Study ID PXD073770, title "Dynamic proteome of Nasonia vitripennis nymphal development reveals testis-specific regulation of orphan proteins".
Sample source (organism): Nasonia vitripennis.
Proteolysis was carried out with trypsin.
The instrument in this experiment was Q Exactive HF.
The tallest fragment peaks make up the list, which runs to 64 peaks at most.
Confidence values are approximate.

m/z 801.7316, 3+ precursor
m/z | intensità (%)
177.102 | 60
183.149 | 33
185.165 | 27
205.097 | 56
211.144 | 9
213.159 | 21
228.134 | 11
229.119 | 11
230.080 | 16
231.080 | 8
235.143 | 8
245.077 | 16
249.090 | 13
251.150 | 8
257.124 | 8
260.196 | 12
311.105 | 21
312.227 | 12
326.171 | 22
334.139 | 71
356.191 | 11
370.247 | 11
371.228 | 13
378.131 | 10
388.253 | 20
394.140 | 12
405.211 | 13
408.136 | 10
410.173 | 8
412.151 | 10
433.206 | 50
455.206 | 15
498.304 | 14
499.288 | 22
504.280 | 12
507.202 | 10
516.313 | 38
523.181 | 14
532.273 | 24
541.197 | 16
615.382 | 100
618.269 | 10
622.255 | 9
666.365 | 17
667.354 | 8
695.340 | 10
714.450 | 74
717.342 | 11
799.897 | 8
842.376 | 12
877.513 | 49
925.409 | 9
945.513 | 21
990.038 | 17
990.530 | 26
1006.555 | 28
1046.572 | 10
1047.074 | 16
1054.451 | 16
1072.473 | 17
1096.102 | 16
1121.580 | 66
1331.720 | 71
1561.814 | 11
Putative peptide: GFEVVYM(ox)TEPIDEYVVQQLK - 0.99
Elemental formula: C110H167N23O35S
Share of listed intensity explained: 81%
Backbone bonds with an ion: 15 of 19
From protein: Heat shock protein 83 (A0A7M7J988)
Location: 505-524
Taxon: Nasonia vitripennis
Matched peaks:
177.102	a(2)
183.149	PI-CO internal
205.097	b(2)
211.144	PI internal
228.134	VQ internal
229.119	EV internal
231.080	M(ox)T-H2O internal
245.077	DE internal
249.090	M(ox)T internal
257.124	QQ internal
260.196	y(2)
311.105	YM(ox) internal
326.171	PID internal
334.139	b(3)
356.191	VQQ internal
370.247	y(3)-H2O
371.228	y(3)-NH3
378.131	M(ox)TE internal
388.253	y(3)
394.140	YM(ox)T-H2O internal
405.211	a(4)
408.136	DEY internal
410.173	VYM(ox) internal
412.151	YM(ox)T internal
433.206	b(4)
498.304	y(4)-H2O
499.288	y(4)-NH3
504.280	a(5)
516.313	y(4)
532.273	b(5)
541.197	YM(ox)TE internal
615.382	y(5)
666.365	y(11)^2
695.340	b(6)
714.450	y(6)
717.342	PIDEYV internal
842.376	b(7)
877.513	y(7)
925.409	b(8)-H2O
1006.555	y(8)
1054.451	b(9)-H2O
1072.473	b(9)
1121.580	y(9)
1331.720	y(11)
1561.814	y(13)